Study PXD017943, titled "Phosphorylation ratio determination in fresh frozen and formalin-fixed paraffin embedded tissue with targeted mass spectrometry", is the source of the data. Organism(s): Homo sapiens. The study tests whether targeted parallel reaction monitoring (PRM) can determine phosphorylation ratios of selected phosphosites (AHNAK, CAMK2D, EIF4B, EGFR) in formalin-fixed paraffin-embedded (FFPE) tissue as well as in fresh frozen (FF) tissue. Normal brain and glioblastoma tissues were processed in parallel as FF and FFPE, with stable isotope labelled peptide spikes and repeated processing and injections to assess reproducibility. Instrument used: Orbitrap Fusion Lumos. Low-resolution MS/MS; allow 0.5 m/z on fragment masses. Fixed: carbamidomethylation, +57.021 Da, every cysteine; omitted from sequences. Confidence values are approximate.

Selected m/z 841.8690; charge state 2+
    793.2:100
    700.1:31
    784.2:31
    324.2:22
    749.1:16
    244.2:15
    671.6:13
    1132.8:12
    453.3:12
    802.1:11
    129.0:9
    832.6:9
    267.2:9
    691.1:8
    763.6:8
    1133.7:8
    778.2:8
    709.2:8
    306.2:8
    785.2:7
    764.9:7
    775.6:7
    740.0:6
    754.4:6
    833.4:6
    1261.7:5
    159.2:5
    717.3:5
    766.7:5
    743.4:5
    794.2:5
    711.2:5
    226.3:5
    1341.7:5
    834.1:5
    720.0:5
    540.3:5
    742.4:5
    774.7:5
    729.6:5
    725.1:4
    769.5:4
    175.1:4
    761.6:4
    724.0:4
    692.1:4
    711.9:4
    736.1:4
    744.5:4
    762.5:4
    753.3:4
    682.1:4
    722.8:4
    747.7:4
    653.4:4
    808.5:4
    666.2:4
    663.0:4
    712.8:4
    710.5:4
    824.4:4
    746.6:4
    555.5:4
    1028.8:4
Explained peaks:
- y2+ +PK, 244.2
- y12++, 749.1
- b3+ +SVH, 324.2
- b4+ +E, 453.3
- b5+ +S, 540.3
- y1-H2O+, 129.0
- y2-H2O+, 226.3
- y6-H3PO4+, 746.6
- y10-H3PO4+, 1132.8
- y11-H3PO4+, 1261.7
- y12-H3PO4++, 700.1
- b3-H2O+, 306.2
- b13-H3PO4++, 720.0
- a2+, 159.2
- b12-H3PO4++ or y11-H2O++, 671.6
- parent-H3PO4++, 793.2
- parent-H2O++, 832.6
- y10-H3PO4+ 13C, 1133.7
Proposed sequence: SVHESGQNNRYS(+79.97)PK
Confidence in the match: secure
Other possibilities: nothing close
PTMs: phosphorylation on S12; Elemental formula: C66H104N23O27P; Calculated mass: 1681.7210 Da; Cleavages seen: 5 of 13; Species: Homo sapiens